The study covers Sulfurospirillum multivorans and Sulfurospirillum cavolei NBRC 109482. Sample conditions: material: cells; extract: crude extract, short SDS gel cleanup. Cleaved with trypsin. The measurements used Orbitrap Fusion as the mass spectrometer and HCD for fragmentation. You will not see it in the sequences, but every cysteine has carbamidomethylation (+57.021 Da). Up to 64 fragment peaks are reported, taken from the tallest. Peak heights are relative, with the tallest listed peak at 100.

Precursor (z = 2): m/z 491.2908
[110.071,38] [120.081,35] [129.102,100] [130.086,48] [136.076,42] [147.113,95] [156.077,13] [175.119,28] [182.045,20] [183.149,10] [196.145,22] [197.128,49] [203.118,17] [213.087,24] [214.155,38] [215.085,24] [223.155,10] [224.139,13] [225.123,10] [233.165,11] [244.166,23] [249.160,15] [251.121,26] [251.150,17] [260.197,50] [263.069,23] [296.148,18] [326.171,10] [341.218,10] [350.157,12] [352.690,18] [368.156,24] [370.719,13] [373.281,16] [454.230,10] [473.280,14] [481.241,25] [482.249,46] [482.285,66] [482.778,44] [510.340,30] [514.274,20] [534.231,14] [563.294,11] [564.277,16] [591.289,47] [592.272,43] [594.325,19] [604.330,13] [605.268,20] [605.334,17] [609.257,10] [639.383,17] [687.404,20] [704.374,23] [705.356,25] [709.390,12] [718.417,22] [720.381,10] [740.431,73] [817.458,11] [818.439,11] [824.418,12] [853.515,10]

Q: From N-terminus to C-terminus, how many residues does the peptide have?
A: It contains 8 residues.

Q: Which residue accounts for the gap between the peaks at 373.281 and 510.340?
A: The difference is 137.059, which corresponds to histidine (H), residue mass 137.059.

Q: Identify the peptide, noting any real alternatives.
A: QLTEHILK
ID confidence: confident, 99%

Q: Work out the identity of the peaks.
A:
129.102,y1-H2O
147.113,y1
740.431,y6
482.285,precursor-H2O^2
260.197,y2
130.086,y1-NH3
591.289,b5-H2O
482.778,precursor-NH3^2
592.272,b5-NH3
214.155,a2
110.071,imm(H)
510.340,y4
705.356,b6-NH3
481.241,int. LTEH
368.156,int. TEH
704.374,b6-H2O
352.690,b6-H2O^2
296.148,b5-H2O^2
639.383,y5
251.150,int. HI
373.281,y3
370.719,y6^2
224.139,b2-H2O
818.439,b7-NH3
817.458,b7-H2O
853.515,y7
326.171,b3-NH3
223.155,int. HI-CO
454.230,b4-H2O
225.123,b2-NH3

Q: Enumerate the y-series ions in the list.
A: y1, y2, y3, y4, y5, y6 and y7.

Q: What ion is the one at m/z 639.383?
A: The annotation at m/z 639.383 is y5, which stands for the last 5 residues (EHILK), charge 1+.

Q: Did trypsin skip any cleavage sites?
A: No missed sites.

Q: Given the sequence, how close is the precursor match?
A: Error +1.6 ppm vs. calculated m/z 491.2900.